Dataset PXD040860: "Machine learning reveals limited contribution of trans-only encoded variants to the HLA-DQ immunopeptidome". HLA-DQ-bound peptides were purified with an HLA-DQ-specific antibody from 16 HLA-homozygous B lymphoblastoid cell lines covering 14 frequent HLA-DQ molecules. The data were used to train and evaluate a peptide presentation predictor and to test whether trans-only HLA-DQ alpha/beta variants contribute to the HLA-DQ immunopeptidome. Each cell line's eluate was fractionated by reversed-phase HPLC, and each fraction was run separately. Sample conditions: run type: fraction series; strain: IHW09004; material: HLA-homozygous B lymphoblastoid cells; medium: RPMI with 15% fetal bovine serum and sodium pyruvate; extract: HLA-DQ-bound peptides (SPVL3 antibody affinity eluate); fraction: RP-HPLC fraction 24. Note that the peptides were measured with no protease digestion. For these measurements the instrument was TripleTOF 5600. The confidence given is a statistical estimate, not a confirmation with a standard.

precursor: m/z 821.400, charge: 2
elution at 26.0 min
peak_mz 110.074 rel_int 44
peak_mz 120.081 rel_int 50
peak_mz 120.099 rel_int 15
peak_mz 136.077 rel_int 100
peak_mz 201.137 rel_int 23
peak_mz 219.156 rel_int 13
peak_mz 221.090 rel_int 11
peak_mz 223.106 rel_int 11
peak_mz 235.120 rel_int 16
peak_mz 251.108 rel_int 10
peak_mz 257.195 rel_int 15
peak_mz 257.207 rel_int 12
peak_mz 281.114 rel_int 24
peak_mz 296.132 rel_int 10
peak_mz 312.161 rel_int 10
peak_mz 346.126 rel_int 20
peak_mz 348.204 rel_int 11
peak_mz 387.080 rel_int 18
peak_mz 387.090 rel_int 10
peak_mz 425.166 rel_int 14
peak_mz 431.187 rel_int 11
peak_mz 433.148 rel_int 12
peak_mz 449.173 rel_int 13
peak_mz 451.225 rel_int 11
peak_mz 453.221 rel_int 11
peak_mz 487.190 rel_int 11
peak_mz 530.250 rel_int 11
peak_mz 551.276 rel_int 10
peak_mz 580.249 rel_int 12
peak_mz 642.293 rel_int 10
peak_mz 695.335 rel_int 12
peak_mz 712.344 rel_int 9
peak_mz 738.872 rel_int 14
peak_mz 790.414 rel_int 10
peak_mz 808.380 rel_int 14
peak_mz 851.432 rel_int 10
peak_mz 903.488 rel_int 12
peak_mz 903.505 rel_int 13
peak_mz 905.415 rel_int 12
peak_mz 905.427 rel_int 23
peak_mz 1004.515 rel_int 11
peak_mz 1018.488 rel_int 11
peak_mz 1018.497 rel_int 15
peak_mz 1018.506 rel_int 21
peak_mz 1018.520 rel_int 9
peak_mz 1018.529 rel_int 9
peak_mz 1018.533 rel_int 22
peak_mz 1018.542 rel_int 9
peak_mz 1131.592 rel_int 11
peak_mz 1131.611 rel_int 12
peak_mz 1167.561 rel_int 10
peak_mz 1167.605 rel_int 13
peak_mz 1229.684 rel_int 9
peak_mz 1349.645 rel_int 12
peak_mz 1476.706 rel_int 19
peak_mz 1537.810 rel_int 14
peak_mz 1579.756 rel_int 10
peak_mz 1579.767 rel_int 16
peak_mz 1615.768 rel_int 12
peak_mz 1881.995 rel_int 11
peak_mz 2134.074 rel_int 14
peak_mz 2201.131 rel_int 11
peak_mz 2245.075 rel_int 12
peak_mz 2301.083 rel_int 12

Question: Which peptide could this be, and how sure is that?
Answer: IPHSHAFIDLTEDF
Reliability: 0.99

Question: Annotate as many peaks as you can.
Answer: 110.07 immonium H; 120.08 immonium F; 281.11 y2; 296.13 int. SHA; 346.13 int. TED; 348.20 b3; 530.25 int. PHSHA; 738.87 b13++; 790.41 b7; 903.49 b8; 1018.51 b9; 1131.59 b10; 1476.71 b13

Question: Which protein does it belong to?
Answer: T-cell immunomodulatory protein (ITFG1, Q8TB96), residues 203 to 216.